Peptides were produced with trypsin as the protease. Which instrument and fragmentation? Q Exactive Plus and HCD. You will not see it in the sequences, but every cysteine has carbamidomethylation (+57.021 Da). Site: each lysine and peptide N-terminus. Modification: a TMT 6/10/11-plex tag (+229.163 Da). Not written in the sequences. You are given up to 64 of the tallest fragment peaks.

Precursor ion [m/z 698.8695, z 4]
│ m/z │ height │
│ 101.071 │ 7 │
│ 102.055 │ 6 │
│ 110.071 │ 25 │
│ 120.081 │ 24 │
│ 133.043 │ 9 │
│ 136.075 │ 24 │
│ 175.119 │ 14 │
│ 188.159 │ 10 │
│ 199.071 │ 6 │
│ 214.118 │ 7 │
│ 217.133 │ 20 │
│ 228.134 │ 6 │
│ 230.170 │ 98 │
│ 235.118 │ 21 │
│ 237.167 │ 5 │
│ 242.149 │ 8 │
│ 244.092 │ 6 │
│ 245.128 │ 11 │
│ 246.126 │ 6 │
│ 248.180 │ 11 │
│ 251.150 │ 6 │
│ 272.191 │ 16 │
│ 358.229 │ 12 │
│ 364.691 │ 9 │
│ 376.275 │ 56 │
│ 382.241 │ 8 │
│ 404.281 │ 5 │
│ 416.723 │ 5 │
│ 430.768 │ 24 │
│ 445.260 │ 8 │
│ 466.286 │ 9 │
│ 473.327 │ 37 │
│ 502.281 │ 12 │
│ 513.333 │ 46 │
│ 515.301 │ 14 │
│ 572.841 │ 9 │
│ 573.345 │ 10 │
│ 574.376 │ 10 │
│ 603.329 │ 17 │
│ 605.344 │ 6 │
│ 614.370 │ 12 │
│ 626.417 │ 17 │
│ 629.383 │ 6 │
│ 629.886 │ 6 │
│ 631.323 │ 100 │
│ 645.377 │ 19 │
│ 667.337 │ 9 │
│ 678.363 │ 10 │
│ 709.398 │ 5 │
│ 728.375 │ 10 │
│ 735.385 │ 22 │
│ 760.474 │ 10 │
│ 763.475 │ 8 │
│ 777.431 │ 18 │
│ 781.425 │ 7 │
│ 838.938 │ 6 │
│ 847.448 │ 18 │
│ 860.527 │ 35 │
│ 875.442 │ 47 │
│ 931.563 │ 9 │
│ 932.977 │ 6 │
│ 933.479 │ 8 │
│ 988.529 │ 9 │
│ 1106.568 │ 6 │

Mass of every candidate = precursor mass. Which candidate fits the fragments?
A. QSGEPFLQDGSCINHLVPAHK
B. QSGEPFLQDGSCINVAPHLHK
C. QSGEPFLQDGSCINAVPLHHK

B - QSGEPFLQDGSCINVAPHLHK. How many b and y ions match? 14 for A, 21 for B and 18 for C.

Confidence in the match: 0.99
Identified fragments:
imm(Q) 101.071
imm(E) 102.055
imm(H) 110.071
imm(F) 120.081
imm(C(cam)) 133.043
int NV 214.118
int PF-CO 217.133
int IN 228.134
cleaved tag 230.170
int PH 235.118
int LQ 242.149
int QD 244.092
int PF 245.128
int HL 251.150
b(1) 358.229
y(1) 376.275
y(4)++ 382.241
y(5)++ 430.768
b(2) 445.260
y(6)++ 466.286
b(3) 502.281
y(2) 513.333
y(8)++ 572.841
y(8)++ isotope 573.345
a(4) 603.329
y(3) 626.417
y(9)++ 629.383
y(9)++ isotope 629.886
b(4) 631.323
y(10)++ 709.398
b(5) 728.375
y(4) 763.475
y(12)++ 781.425
y(13)++ 838.938
a(6) 847.448
y(5) 860.527
b(6) 875.442
y(6) 931.563
b(7) 988.529